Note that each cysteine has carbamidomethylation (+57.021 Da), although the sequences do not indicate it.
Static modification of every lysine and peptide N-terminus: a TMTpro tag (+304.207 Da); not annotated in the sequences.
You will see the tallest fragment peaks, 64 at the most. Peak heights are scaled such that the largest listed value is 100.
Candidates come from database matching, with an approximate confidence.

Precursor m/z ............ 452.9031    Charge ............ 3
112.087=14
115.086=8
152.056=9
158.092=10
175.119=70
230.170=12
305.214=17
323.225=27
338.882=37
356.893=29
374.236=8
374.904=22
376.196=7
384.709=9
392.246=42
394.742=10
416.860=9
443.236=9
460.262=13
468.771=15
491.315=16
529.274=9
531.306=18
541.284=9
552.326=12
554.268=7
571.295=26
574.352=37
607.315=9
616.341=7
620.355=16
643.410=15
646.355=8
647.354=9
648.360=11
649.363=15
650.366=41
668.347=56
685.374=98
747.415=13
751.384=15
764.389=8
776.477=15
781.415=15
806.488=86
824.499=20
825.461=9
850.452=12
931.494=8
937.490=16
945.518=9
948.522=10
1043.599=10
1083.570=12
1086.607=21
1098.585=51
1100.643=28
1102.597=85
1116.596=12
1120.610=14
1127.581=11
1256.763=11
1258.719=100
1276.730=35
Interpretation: SVT[+79.9663]PQRER (prob. 99%)
Modified residues: phosphorylation on T3; Error: -0.6 ppm; Matched intensity: 29%; Bond coverage: 5 of 7; Protein match: Serine/arginine repetitive matrix protein 2 (Srrm2, Q8BTI8); Location: 1465-1472; Neutral mass: 1355.687 Da; Order not shown by the fragments: P4-Q5, R6-E7
Annotated peaks: 112.087 is immonium R-NH3; 158.092 is y1-NH3; 175.119 is y1; 305.214 is whole tag; 384.709 is y6-H3PO4 2+; 392.246 is b1; 443.236 is y3-NH3; 460.262 is y3; 491.315 is b2; 571.295 is y4-NH3; 574.352 is b3-H3PO4; 668.347 is y5-NH3; 685.374 is y5

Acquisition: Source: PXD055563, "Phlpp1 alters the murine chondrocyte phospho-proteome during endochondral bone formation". Taxon: Mus musculus. Recorded for this sample: material: chondrocytes; extract: phosphopeptide enriched (Fe-NTA); fraction: 10. Cleavage enzyme: trypsin. The data come from Orbitrap Fusion Lumos.